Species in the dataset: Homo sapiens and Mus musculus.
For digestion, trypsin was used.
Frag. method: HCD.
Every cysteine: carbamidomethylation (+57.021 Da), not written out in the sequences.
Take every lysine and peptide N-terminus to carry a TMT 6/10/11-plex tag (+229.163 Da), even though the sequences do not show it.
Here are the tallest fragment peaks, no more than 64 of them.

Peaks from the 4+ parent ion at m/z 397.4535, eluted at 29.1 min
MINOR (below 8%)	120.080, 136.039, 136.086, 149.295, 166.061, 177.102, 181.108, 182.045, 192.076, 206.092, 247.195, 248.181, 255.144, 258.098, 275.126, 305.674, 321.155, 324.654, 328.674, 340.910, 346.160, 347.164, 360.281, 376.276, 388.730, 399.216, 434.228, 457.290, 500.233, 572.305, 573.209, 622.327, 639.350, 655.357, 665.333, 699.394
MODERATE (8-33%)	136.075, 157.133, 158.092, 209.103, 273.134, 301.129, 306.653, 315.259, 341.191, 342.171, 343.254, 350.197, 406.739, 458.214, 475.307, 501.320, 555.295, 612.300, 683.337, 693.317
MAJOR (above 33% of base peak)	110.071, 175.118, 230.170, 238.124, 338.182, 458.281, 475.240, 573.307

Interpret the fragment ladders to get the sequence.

Converting the precursor at m/z 397.4535 (4+) to neutral mass gives 1585.785 Da.

The y series is read from the C-terminus and starts from water plus a proton (19.018):
y1 175.118: +156.100 = R
y2 338.182: +163.064 = Y
y3 475.240: +137.058 = H
y4 612.300: +137.060 = H
y5 683.337: +71.037 = A
Last y ion to MH+: 903.46 = unidentified residues

b ions in order from the N-terminus, measured from a proton (1.007):
b1 343.254: +342.247 = L/I with the terminal +229.16
b2 458.281: +115.027 = D
b3 573.307: +115.026 = D

Across the two ladders, b 573.307 to the complement of y 683.337: 331.16 = unidentified residues

Together the steps give LDD<331.16>AHHYR, with each open stretch written as its mass. Each L may be isoleucine.

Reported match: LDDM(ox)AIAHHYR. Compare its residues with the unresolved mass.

Gap 331.16 -> M(ox)AI (331.157)
Whole peptide: calculated 1585.787 Da, measured 1585.785.

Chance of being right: 0.99
What each peak is:
y1 +R	175.118
y2 +Y	338.182
y3 +H	475.240
y3²⁺	238.124
y4 +H	612.300
y4²⁺	306.653
y5 +A	683.337
y5²⁺	342.171
y7²⁺ +AI	434.228
b1 +L	343.254
b2 +D	458.281
b3 +D	573.307
y1-NH3	158.092
y2-NH3	321.155
y3-NH3	458.214
b3-H2O	555.295
a1	315.259
int. AH-CO	181.108
int. AH	209.103
int. HY-CO	273.134
int. HH	275.126
int. HY	301.129
int. AHH	346.160
imm(H)	110.071
imm(Y)	136.075
cleaved tag	230.170